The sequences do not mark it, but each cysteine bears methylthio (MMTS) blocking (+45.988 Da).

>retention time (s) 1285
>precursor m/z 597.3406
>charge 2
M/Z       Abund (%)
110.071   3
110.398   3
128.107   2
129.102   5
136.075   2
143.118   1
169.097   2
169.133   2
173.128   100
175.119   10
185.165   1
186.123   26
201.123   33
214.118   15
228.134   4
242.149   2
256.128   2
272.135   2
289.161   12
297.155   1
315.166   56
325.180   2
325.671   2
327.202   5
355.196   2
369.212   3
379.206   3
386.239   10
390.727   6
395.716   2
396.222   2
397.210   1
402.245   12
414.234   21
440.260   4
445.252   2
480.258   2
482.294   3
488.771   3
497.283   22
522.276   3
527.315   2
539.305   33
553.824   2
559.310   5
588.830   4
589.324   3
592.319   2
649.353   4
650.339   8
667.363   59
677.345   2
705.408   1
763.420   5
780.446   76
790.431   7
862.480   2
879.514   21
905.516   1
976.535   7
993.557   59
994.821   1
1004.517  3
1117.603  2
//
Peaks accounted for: a2 at 173.128, y6 at 780.446, y8 at 993.557, y5 at 667.363, b3 at 315.166, y4 at 539.305, b2 at 201.123, int. NV-CO at 186.123, y8²⁺ at 497.283, y7 at 879.514, b4 at 414.234, int. NV at 214.118, y2 at 289.161, y3 at 402.245, y1 at 175.119, a4 at 386.239, y5-NH3 at 650.339, y8-NH3 at 976.535, y6²⁺ at 390.727, int. INV at 327.202, y6-NH3 at 763.420, int. IN at 228.134, prec-NH3²⁺ at 588.830, y7²⁺ at 440.260, imm H at 110.071, int. IQH at 379.206, y8-NH3²⁺ at 488.771, y4-NH3 at 522.276, b4-H2O at 396.222, int. IQ at 242.149, y9²⁺ at 553.824, y5-NH3²⁺ at 325.671, y7-NH3 at 862.480, b5 at 527.315, y2-NH3 at 272.135, b8 at 905.516, b3-H2O at 297.155, b4-NH3 at 397.210
Shortlist:
1) SINVIQHINR: 99%
Mods: none
Share of listed intensity explained: 90%
Bond coverage: 9 of 9
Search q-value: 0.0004
Source protein: LINE-1 retrotransposable element ORF2 protein (O00370)
Position in protein: 579-588
Protein's organism: Homo sapiens
Order not shown by the fragments: none

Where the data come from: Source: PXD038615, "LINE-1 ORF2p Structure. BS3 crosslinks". The biological source of the sample is Homo sapiens. Proteolysis: trypsin. For these measurements the instrument was Orbitrap Exploris 480 and fragmentation was done by HCD.